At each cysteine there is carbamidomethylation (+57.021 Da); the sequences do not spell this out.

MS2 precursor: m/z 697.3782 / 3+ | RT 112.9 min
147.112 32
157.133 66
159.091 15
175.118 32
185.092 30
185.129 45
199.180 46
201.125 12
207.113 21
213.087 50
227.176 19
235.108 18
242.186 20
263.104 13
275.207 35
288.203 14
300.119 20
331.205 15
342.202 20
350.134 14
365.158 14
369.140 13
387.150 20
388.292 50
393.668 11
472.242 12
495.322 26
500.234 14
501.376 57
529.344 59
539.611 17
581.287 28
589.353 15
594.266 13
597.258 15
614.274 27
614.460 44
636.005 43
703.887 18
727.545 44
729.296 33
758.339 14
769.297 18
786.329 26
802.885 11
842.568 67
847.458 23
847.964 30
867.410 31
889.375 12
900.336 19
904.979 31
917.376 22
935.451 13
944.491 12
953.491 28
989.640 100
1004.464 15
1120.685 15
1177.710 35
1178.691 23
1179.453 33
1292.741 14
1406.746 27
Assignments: 147.112 (y(1)) | 157.133 (a(2)) | 185.092 (PD-CO internal) | 185.129 (b(2)) | 199.180 (LI-CO internal) | 201.125 (SL internal) | 213.087 (PD internal) | 227.176 (LI internal) | 235.108 (FD-CO internal) | 242.186 (LK internal) | 263.104 (FD internal) | 275.207 (y(2)) | 300.119 (PDS internal) | 342.202 (DLI internal) | 387.150 (PDSS internal) | 388.292 (y(3)) | 495.322 (y(8) 2+) | 500.234 (PDSSL internal) | 501.376 (y(4)) | 589.353 (y(10) 2+) | 614.274 (PDSSLN internal) | 614.460 (y(5)) | 636.005 (y(17) 3+) | 703.887 (y(12) 2+) | 727.545 (y(6)) | 842.568 (y(7)) | 847.458 (y(15) 2+) | 847.964 (y(15) 2+ M+1) | 904.979 (y(16) 2+) | 944.491 (y(17)-H2O 2+) | 953.491 (y(17) 2+) | 989.640 (y(8)) | 1120.685 (y(9)) | 1177.710 (y(10)) | 1292.741 (y(11)) | 1406.746 (y(12))
Top candidate: LAPDSSLNDGMFDLIILKK
Assignment confidence: near certain, 99%
Theoretical neutral mass: 2089.1129 Da; Precursor mass error: -0.1 ppm; Explained intensity: 67%; Bonds covered: 15 of 18; Source protein: Lipid kinase (BATR1942_00895, A0ABM5LTP7); Protein positions: 208-226; Measured neutral mass: 2089.113 Da; Stretches of unproven order: L1-A2, S5-L7

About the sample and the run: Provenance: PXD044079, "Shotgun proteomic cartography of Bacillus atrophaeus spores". The sample is from Bacillus atrophaeus ATCC 9372. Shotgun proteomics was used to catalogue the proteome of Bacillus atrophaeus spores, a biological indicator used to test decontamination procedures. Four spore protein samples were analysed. Recorded for this sample: strain: ATCC 9372; material: spores; extract: SDS-PAGE single band, trypsin digest. Enzymatic digestion was performed using trypsin. For these measurements the instrument was Q Exactive HF.